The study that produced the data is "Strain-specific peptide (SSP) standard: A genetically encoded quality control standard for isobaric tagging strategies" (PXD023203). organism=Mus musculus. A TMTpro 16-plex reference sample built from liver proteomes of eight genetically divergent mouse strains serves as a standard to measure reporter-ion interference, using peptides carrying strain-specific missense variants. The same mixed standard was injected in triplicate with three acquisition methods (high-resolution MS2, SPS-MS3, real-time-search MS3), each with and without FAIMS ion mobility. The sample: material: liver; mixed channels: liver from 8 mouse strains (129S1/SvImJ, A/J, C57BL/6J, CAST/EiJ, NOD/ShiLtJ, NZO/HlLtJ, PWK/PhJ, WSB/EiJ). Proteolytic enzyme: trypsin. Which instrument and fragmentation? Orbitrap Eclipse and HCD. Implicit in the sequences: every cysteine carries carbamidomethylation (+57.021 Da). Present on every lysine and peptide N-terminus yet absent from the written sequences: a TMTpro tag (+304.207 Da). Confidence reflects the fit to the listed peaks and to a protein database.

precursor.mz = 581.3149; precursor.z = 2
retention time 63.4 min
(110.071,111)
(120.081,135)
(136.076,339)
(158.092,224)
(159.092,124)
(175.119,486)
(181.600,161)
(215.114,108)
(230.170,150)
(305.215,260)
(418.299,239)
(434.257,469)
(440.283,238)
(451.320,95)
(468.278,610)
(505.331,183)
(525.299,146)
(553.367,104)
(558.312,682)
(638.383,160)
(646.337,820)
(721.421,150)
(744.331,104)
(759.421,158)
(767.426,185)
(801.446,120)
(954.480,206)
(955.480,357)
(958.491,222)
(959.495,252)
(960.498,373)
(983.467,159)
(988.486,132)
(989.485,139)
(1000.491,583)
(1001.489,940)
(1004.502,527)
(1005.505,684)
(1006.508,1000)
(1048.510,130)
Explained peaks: 175.119 [y1] | 744.331 [y6] | 418.299 [b1] | 505.331 [b2] | 767.426 [b4] | 158.092 [y1-NH3] | 215.114 [y2-NH3] | 120.081 [immonium F] | 136.076 [immonium Y] | 305.215 [cleaved tag]
Likeliest peptide: LSFS[Formyl]YGR
Probability correct: 85%
Elemental formula: C47[13C]7H81N11[15N]2O15 | Theoretical neutral mass: 1160.6151 Da | Error: +0.2 ppm | Cleavages seen: 4 of 6 | Protein: Fructose-bisphosphate aldolase B (Aldob, Q91Y97) | Position in protein: 298-304 | Neutral mass: 1160.615 Da | Order not fixed by the main ion series: F3-S4, Y5-G6